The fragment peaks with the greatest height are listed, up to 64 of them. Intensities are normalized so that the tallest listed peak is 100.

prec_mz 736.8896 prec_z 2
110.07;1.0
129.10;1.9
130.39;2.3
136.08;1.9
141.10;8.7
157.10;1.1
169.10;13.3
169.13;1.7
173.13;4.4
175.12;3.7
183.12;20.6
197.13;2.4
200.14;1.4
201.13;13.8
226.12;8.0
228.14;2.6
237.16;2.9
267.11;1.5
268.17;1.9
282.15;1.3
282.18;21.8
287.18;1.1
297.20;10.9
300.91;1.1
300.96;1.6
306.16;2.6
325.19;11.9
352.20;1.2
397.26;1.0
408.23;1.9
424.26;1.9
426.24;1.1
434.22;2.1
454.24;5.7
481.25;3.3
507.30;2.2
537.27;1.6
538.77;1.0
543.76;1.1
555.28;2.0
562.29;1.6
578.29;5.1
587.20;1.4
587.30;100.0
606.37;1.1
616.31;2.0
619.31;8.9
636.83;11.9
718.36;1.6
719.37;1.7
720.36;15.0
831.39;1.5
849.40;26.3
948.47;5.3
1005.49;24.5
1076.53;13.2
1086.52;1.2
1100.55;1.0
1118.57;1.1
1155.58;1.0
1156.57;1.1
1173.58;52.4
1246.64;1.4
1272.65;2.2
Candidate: VTVPAGVETGQQMR - 99%
Elemental formula: C61H105N19O21S
Precursor error: +13.1 ppm
Bonds covered: 12 of 13
Measured neutral mass: 1471.765 Da
Fragment matches: 129.10: internal GV-CO, 141.10: internal PA-CO, 157.10: internal GV, 169.10: internal PA, 169.13: internal VP-CO, 173.13: a2+, 175.12: y1+, 183.12: b2-H2O+, 197.13: internal VP, 201.13: b2+, 226.12: internal PAG, 228.14: internal AGV, 268.17: internal VPA, 282.18: b3-H2O+, 306.16: y2+, 325.19: internal VPAG, 434.22: y3+, 454.24: internal PAGVE, 507.30: b6-H2O+, 538.77: y10++, 555.28: internal PAGVET, 562.29: y4+, 578.29: y11-H2O++, 587.30: y11++, 606.37: b7-H2O+, 619.31: y5+, 636.83: y12++, 720.36: y6+, 831.39: y7-H2O+, 849.40: y7+, 948.47: y8+, 1005.49: y9+, 1076.53: y10+, 1155.58: y11-H2O+, 1156.57: y11-H2O+ M+1, 1173.58: y11+, 1272.65: y12+

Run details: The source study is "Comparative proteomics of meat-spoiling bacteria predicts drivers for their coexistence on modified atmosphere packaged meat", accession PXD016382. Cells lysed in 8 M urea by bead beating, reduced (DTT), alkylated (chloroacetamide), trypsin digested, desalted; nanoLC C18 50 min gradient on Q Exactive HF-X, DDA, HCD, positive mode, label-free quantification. Sample details: material: bacterial cells; medium: meat simulation medium; time: exponential growth phase. Proteins were proteolysed with trypsin. The mass spectrometer used was Q Exactive HF-X, with HCD as the fragmentation method.